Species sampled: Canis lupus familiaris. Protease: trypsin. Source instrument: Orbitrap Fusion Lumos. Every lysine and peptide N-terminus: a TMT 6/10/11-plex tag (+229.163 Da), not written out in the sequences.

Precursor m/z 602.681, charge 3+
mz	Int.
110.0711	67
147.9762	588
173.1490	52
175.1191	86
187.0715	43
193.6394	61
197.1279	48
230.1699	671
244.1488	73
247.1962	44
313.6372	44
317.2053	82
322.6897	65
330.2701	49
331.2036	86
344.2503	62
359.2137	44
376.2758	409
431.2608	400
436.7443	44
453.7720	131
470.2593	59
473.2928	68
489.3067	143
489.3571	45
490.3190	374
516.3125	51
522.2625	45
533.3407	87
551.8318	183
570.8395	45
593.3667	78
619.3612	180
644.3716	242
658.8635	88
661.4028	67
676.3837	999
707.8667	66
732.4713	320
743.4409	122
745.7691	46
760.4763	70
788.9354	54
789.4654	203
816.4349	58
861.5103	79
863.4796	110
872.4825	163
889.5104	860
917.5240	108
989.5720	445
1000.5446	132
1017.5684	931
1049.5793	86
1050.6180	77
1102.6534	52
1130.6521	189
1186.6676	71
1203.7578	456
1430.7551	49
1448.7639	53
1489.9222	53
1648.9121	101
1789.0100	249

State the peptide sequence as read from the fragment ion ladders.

The neutral mass calculated from the precursor m/z 602.681 and charge 3+ is 1805.021 Da.

Starting from water plus a proton (19.018), the y series reads from the C-terminus:
y1 376.2758: +357.2580 = K(+229.16)
y2 490.3190: +114.0432 = N
y3 619.3612: +129.0422 = E
y4 676.3837: +57.0225 = G
y5 789.4654: +113.0817 = L/I
y6 917.5240: +128.0586 = Q
From the last y ion up to MH+: 888.50 = unidentified residues

b fragments, read from the N-terminus, starting with one proton (1.007):
b2 533.3407: +532.3334 = a gap consistent with F + R, after taking off the terminal +229.16
b3 661.4028: +128.0621 = Q
b5 889.5104: +228.1076 = a gap consistent with D + L/I, or E + V, or M + P
b6 1017.5684: +128.0580 = Q
b7 1130.6521: +113.0837 = L/I
b(n) 1430.7551: +300.1030 = a gap consistent with H + Y, or N + W
From the end of the b ladder to the whole peptide (MH+, less water): 357.26 = K(+229.16)

Together the steps give (532.3334 Da)Q(228.1076 Da)QLGENK, with each open stretch written as its mass. Read L as L or I.

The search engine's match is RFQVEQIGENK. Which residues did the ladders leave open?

- (tmt)-RF: calculated 532.332, observed 532.3334
- VE: calculated 228.111, observed 228.1076
Calculated mass 1805.020 Da; observed 1805.021 Da.

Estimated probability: 99%
Peak assignments:
376.2758,y1
490.3190,y2
619.3612,y3
676.3837,y4
789.4654,y5
917.5240,y6
193.6394,b1^2
533.3407,b2
661.4028,b3
331.2036,b3^2
889.5104,b5
1017.5684,b6
1130.6521,b7
658.8635,b9^2
1430.7551,b10
473.2928,y2-17
516.3125,b2-17
644.3716,b3-17
322.6897,b3-17^2
743.4409,b4-17
872.4825,b5-17
436.7443,b5-17^2
1000.5446,b6-17
861.5103,a5
989.5720,a6
1102.6534,a7
187.0715,int. GE
470.2593,int. VEQI
230.1699,intact tag